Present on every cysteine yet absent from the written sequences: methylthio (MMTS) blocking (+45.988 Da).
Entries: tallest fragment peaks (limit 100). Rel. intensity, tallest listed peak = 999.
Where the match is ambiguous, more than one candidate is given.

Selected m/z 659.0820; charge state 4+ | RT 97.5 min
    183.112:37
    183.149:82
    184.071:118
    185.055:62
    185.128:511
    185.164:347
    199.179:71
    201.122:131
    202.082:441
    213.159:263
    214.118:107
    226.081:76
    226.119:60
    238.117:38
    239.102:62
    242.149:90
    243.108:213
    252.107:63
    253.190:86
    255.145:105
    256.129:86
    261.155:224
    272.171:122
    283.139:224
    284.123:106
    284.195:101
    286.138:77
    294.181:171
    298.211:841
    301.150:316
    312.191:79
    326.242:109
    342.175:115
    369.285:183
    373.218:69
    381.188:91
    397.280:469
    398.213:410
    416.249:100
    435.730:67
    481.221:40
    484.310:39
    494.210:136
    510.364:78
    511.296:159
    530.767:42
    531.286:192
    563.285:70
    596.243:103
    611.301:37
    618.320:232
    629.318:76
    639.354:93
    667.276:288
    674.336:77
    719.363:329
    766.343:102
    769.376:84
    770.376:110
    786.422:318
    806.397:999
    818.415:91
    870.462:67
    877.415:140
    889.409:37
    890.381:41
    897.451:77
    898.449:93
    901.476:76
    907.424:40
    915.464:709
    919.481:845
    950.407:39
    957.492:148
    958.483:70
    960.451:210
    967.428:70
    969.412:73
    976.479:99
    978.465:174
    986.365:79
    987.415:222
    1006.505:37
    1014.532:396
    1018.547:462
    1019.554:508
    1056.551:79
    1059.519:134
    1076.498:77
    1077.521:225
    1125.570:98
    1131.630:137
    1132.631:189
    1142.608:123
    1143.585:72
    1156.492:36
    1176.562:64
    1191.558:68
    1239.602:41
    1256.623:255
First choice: NSVADGASHGAPITVNQVEFQIHNK
Probability: 99%
Other possibilities: nothing close
Chemical formula: C113H177N35O38; Precursor error: -0.2 ppm; Explained intensity: 29%; Bonds covered: 11 of 24; Organism: Saccharomyces cerevisiae
Fragment assignments: 261.155 -> y2, 398.213 -> y3, 511.296 -> y4, 639.354 -> y5, 786.422 -> y6, 915.464 -> y7, 1014.532 -> y8, 1256.623 -> y10, 202.082 -> b2, 301.150 -> b3, 967.428 -> b11, 381.188 -> y3-NH3, 897.451 -> y7-H2O, 1125.570 -> y9-NH3, 563.285 -> y9-NH3(2+), 1239.602 -> y10-NH3, 957.492 -> y17-H2O(2+), 184.071 -> b2-H2O, 185.055 -> b2-NH3, 283.139 -> b3-H2O, 284.123 -> b3-NH3, 226.119 -> int(GAP), 286.138 -> int(VAD), 294.181 -> int(PIT-H2O), 312.191 -> int(PIT), 342.175 -> int(VNQ)

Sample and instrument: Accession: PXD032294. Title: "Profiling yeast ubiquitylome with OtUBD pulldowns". The sample originates from Saccharomyces cerevisiae. The sample: material: whole cell lysate, affinity pulldown eluate; medium: YPD; time: mid-exponential phase. Proteins were cut into peptides with trypsin. Mass spectrometer: Q Exactive.